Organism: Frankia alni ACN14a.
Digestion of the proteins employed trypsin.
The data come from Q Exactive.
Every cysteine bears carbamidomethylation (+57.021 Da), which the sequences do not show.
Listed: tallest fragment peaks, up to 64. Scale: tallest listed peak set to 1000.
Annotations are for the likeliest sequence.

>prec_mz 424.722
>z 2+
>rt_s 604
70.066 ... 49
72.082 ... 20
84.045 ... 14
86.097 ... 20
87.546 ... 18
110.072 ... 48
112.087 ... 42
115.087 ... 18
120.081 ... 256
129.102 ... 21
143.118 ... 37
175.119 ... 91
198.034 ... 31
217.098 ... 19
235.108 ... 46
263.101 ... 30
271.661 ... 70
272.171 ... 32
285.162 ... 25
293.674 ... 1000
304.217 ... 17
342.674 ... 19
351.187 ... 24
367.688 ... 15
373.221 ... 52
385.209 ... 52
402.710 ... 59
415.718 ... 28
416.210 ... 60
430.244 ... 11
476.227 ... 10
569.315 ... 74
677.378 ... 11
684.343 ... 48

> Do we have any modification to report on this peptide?
Negative.

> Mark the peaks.
y1 +R: 175.119
y2 +P: 272.171
y3 +T: 373.221
y5 2+ +GR: 293.674
y6 2+ +D: 351.187
b2 +FD: 263.101
b4 +GR: 476.227
y5-NH3: 569.315
y5-NH3 2+: 285.162
y6-NH3: 684.343
y6-NH3 2+: 342.674
a2: 235.108
prec-H2O 2+: 415.718
prec-NH3 2+: 416.210
imm(P): 70.066
imm(R-NH3): 112.087
imm(F): 120.081

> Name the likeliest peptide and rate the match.
FDGRTPR (98%)